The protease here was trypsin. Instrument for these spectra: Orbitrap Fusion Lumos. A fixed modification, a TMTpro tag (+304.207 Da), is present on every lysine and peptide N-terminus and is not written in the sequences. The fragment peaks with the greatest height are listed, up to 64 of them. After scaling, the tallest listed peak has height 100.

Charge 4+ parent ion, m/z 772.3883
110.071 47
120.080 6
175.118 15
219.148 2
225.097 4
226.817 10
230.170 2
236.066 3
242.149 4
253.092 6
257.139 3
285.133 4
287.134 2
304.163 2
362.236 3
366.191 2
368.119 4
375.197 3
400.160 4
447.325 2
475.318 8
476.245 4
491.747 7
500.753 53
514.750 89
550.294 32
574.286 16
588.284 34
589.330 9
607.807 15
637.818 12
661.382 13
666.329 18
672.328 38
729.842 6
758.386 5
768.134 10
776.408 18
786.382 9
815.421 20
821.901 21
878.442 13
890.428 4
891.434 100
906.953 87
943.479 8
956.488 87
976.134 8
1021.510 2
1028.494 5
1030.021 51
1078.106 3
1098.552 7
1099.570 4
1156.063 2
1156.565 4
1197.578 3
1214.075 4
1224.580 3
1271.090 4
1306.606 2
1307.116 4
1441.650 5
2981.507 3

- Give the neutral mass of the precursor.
  Mass (neutral) 3085.524 Da, computed as (m/z − 1.00728) × 4.

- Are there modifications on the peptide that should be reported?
  None to report.

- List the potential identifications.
  1) GLADDDHFVGLAIDEDRQPELTAER [99%]

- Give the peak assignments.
  891.434 b6, 514.750 b7^2, 956.488 y17^2, 906.953 y16^2, 1030.021 y18^2, 110.071 H immonium, 672.328 y11^2, 588.284 b8^2, 550.294 y9^2, 821.901 y14^2, 815.421 y7, 776.408 b5, 666.329 b10^2, 607.807 y10^2, 175.118 y1, 661.382 b4, 878.442 y15^2, 637.818 b9^2, 768.134 precursor-NH3^4, 786.382 y13^2, 589.330 y5, 943.479 y8, 475.318 b2, 1098.552 y19^2, 729.842 y12^2, 253.092 int. DH, 120.080 F immonium, 758.386 b12^2, 1441.650 y12-NH3, 1028.494 b7, 476.245 y4, 1156.565 y20^2+i, 1271.090 y22^2, 1307.116 y23^2+i, 400.160 int. DHF, 368.119 int. DDH, 1099.570 y9, 225.097 int. DH-CO, 242.149 int. GLA, 285.133 int. HF, 257.139 int. HF-CO, 375.197 y3, 1197.578 y10-NH3, 362.236 b1, 1156.063 y20^2, 1021.510 y18-NH3^2, 287.134 y2-NH3, 304.163 y2, 447.325 a2, 1306.606 y23^2